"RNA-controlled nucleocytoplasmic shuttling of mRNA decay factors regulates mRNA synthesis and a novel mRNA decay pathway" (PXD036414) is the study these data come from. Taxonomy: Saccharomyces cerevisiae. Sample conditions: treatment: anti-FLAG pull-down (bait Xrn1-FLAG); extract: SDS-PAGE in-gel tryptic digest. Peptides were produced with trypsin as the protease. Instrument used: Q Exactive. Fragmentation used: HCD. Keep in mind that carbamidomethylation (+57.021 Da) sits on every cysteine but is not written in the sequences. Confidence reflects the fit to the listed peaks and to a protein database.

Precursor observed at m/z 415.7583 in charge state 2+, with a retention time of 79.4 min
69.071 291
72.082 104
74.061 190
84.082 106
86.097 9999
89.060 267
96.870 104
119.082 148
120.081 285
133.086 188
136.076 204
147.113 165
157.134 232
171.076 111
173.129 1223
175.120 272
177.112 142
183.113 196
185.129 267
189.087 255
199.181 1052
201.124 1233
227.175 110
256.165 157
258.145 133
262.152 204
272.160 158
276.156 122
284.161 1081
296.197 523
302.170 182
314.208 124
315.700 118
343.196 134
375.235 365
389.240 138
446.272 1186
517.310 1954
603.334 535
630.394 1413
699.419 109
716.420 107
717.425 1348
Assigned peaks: {"175.120": "y1 +R", "262.152": "y2 +S", "375.235": "y3 +I", "446.272": "y4 +A", "517.310": "y5 +A", "630.394": "y6 +L", "315.700": "y6^2+", "717.425": "y7 +S", "201.124": "b2 +IS", "314.208": "b3 +L", "699.419": "y7-H2O", "183.113": "b2-H2O", "296.197": "b3-H2O", "173.129": "a2", "157.134": "int(LA-CO)", "185.129": "int(LA)", "256.165": "int(LAA)", "272.160": "int(SLA)", "343.196": "int(SLAA)", "86.097": "imm. L/I"}
Hits:
1. ISLAAISR	0.99
Modified residues: none
Elemental formula: C36H67N11O11
Calculated monoisotopic mass: 829.5022 Da
Precursor error: -0.1 ppm
Bond coverage: 7 of 7
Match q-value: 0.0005
Organism: Saccharomyces cerevisiae